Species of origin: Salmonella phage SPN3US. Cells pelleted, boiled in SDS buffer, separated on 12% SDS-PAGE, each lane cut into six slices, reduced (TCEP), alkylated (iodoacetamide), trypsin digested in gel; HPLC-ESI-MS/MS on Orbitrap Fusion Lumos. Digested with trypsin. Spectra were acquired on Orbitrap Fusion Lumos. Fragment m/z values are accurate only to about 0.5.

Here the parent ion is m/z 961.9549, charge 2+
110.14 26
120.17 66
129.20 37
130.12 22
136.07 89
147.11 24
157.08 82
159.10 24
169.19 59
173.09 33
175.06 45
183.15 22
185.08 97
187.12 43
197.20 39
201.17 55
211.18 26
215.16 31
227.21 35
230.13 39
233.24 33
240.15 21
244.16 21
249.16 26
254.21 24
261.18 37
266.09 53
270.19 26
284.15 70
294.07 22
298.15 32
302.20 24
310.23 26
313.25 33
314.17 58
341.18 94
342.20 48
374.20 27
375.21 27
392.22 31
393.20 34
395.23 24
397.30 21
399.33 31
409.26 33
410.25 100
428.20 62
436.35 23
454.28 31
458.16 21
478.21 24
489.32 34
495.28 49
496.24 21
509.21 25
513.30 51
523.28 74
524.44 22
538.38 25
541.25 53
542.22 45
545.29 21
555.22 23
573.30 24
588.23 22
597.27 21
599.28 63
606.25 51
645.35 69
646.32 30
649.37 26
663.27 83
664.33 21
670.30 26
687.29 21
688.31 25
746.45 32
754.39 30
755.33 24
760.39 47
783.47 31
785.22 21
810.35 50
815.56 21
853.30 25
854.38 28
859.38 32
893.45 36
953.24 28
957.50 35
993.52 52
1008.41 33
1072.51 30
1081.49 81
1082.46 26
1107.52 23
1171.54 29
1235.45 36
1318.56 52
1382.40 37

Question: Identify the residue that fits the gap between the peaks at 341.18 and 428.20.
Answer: The spacing of 87.02 matches serine (S), whose residue mass is 87.03.

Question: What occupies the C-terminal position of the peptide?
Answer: Lysine [K].

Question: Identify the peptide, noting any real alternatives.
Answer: SPVGSIFYDFFGPNTM[Oxidation]K
Assignment confidence: very strong
Other candidates: nothing close

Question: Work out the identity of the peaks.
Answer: imm(F) at 120.17; imm(Y) at 136.07; y1 at 147.11; a2 at 157.08; b2 at 185.08; b3-H2O at 266.09; b3 at 284.15; y2 at 294.07; b4 at 341.18; y3 at 395.23; b5 at 428.20; y4 at 509.21; b6-H2O at 523.28; b6-H2O isotope at 524.44; b6 at 541.25; y5-H2O at 588.23; y5 at 606.25; y6 at 663.27; y6 isotope at 664.33; b7-H2O at 670.30; b7 at 688.31; y7 at 810.35; precursor-H2O++ at 953.24; y8 at 957.50; y9 at 1072.51; y10 at 1235.45